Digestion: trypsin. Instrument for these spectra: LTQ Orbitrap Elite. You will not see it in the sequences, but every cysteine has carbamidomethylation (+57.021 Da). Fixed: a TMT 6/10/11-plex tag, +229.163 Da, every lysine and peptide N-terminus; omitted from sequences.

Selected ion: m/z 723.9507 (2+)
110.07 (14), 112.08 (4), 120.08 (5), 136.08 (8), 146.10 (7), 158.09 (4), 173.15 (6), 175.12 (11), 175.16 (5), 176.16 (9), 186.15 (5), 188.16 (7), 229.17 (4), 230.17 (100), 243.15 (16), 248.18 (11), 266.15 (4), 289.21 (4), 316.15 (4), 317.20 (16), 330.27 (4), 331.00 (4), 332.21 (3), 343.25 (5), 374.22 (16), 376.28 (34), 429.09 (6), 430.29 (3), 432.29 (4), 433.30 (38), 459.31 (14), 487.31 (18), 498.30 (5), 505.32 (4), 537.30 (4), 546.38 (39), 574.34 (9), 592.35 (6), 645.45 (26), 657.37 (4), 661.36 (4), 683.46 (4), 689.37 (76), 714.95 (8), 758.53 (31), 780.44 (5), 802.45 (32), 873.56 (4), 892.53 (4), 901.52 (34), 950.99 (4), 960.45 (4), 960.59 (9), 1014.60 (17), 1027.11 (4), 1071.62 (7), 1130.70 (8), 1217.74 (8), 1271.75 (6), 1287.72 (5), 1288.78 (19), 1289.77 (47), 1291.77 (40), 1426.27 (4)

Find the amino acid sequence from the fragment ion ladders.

The precursor is at m/z 723.9507, its charge is 2+, and its neutral mass is 1445.887 Da.

The y-ion series, read from the C-terminus, with a start of 19.018 (water plus a proton):
y1 376.28: +357.26 = K(+229.16)
y2 433.30: +57.02 = G
y3 546.38: +113.08 = L/I
y4 645.45: +99.07 = V
y5 758.53: +113.08 = L/I
y6 873.56: +115.03 = D
y7 960.59: +87.03 = S
y9 1130.70: +170.11 = a mass that would fit A + V, or G + L/I
Delta (MH+ - last y): 316.19 = S with the terminal +229.16

The b series is read from the N-terminus and starts from a proton (1.007):
b1 317.20: +316.19 = S with the terminal +229.16
b2 374.22: +57.02 = G
b3 487.31: +113.09 = L/I
b4 574.34: +87.03 = S
b5 689.37: +115.03 = D
b6 802.45: +113.08 = L/I
b7 901.52: +99.07 = V
b8 1014.60: +113.08 = L/I
b9 1071.62: +57.02 = G
Final b -> MH+ less water: 357.26 = K(+229.16)

Peptide matched to the spectrum: SGLSDIVLGK, computed mass 1445.886 Da. The masses do not tell L from I, so that choice is not read from the ladders.

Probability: 0.99
Assignments:
whole tag	230.17
a1	289.21
internal LSD	316.15
b1	317.20
b2	374.22
y1	376.28
y2	433.30
a3	459.31
b3	487.31
y3	546.38
b4	574.34
y4	645.45
b5	689.37
prec-18(2+)	714.95
y5	758.53
b6	802.45
y6	873.56
b7	901.52
y7	960.59
b8	1014.60
b9	1071.62
y9	1130.70